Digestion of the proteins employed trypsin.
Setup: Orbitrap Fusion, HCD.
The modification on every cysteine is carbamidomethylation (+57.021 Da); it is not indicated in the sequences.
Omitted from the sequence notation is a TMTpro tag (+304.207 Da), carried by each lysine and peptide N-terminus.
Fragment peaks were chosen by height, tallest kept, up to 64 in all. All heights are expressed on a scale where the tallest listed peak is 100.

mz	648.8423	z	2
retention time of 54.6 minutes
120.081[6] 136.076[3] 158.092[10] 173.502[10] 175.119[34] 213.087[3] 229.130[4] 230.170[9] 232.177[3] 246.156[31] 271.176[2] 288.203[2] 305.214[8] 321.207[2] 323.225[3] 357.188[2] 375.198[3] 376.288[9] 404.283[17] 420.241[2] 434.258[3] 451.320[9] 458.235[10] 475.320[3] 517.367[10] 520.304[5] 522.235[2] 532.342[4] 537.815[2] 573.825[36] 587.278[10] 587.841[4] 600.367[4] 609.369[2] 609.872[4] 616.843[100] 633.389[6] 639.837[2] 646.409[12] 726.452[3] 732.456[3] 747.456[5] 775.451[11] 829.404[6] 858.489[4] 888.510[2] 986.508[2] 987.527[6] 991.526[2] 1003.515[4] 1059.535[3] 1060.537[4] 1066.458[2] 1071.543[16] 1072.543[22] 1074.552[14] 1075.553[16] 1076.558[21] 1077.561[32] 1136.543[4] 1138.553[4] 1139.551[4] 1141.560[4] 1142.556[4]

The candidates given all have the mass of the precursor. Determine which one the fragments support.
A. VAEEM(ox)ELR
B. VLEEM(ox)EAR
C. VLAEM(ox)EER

Best fit: B
Matched b and y ions by option: 4 for A, 8 for B and 3 for C.

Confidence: 99%
Peak assignments: 175.119 (y1) | 246.156 (y2) | 375.198 (y3) | 522.235 (y4) | 404.283 (b1) | 517.367 (b2) | 646.409 (b3) | 775.451 (b4) | 158.092 (y1-NH3) | 229.130 (y2-NH3) | 357.188 (y3-H2O) | 458.235 (y4-CH4SO) | 587.278 (y5-CH4SO) | 829.404 (y7-CH4SO) | 858.489 (b5-CH4SO) | 987.527 (b6-CH4SO) | 376.288 (a1) | 747.456 (a4) | 616.843 (p-CH4SO^2+) | 639.837 (p-H2O^2+) | 305.214 (whole tag)